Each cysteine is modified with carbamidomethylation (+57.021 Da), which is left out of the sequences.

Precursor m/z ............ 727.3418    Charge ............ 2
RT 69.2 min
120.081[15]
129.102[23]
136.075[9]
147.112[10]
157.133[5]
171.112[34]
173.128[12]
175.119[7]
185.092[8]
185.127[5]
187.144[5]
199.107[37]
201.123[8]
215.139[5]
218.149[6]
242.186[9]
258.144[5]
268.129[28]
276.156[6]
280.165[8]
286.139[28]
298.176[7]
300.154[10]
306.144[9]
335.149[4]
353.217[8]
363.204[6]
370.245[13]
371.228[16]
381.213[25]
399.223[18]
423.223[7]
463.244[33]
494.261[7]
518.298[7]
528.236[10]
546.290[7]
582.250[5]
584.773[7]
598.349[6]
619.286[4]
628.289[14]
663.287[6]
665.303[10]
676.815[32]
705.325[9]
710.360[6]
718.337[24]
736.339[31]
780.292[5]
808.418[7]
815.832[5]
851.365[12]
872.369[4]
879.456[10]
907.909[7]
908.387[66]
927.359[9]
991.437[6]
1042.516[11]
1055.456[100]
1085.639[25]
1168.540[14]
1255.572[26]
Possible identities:
  TPSIFGDASDCRK (prob. 0.99)
Chemical formula: C60H96N18O22S | Matched intensity: 75% | Cleavages seen: 10 of 12 | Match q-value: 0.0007 | Species: Bacteroides intestinalis | Observed mass: 1452.669 Da | Peptide ends: one end was not made by the enzyme | Residues the ladder does not order: S9-D10, C11-R12
Ion assignments:
120.081[15] [immonium F]
129.102[23] [y1-H2O]
136.075[9] [?]
147.112[10] [y1]
157.133[5] [?]
171.112[34] [a2]
173.128[12] [int. SI-CO]
175.119[7] [?]
185.092[8] [int. PS]
185.127[5] [?]
187.144[5] [?]
199.107[37] [b2]
201.123[8] [int. SI]
215.139[5] [?]
218.149[6] [?]
242.186[9] [?]
258.144[5] [a3]
268.129[28] [b3-H2O]
276.156[6] [?]
280.165[8] [int. PSI-H2O]
286.139[28] [b3]
298.176[7] [int. PSI]
300.154[10] [?]
306.144[9] [?]
335.149[4] [?]
353.217[8] [?]
363.204[6] [?]
370.245[13] [?]
371.228[16] [a4]
381.213[25] [b4-H2O]
399.223[18] [b4]
423.223[7] [?]
463.244[33] [y3]
494.261[7] [?]
518.298[7] [a5]
528.236[10] [y9 2+]
546.290[7] [b5]
582.250[5] [?]
584.773[7] [y10 2+]
598.349[6] [?]
619.286[4] [y11-H2O 2+]
628.289[14] [y11 2+]
663.287[6] [?]
665.303[10] [y5]
676.815[32] [y12 2+]
705.325[9] [?]
710.360[6] [?]
718.337[24] [b7]
736.339[31] [y6]
780.292[5] [?]
808.418[7] [?]
815.832[5] [?]
851.365[12] [y7]
872.369[4] [?]
879.456[10] [?]
907.909[7] [?]
908.387[66] [y8]
927.359[9] [?]
991.437[6] [b10]
1042.516[11] [?]
1055.456[100] [y9]
1085.639[25] [?]
1168.540[14] [y10]
1255.572[26] [y11]

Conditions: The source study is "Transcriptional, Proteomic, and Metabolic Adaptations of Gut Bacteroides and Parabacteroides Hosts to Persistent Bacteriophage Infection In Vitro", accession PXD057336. Protease used: trypsin. The instrument in this experiment was Orbitrap Exploris 480; ions were fragmented by HCD.